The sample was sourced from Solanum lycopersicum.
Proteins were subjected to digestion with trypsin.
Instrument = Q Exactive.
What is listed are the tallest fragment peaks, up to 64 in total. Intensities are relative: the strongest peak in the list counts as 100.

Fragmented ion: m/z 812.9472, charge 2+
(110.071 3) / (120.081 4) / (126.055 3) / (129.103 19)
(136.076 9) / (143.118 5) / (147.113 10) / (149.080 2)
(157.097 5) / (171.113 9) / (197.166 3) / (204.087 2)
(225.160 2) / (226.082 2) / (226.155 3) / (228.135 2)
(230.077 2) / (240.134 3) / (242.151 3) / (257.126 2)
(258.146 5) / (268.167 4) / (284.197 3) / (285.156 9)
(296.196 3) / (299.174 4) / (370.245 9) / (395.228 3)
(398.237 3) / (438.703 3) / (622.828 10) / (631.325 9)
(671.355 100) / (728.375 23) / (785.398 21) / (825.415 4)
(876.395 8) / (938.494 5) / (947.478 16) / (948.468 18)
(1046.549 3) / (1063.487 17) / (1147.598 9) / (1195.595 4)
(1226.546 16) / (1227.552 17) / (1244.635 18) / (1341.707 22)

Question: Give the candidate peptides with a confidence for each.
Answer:
  GLLPPTVSSQQLQEK	confident

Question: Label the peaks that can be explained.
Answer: 671.36 is y12++; 1341.71 is y12; 129.10 is y1-H2O; 947.48 is y8; 622.83 is y11++; 147.11 is y1; 171.11 is b2; 1147.60 is y10; 143.12 is a2; 258.15 is y2-H2O; 1046.55 is y9; 242.15 is int. QL; 284.20 is b3; 395.23 is int. PPTV; 257.13 is int. QQ
Apparently also in the isolation window: GVAGLYDYGPPGC[+57.0215]AVK, charge 2, m/z 812.40; its peaks: 157.10 is b2; 228.14 is b3; 285.16 is b4; 398.24 is b5; 631.33 is y6; 728.38 is y7; 785.40 is y8; 948.47 is y9; 1063.49 is y10; 1226.55 is y11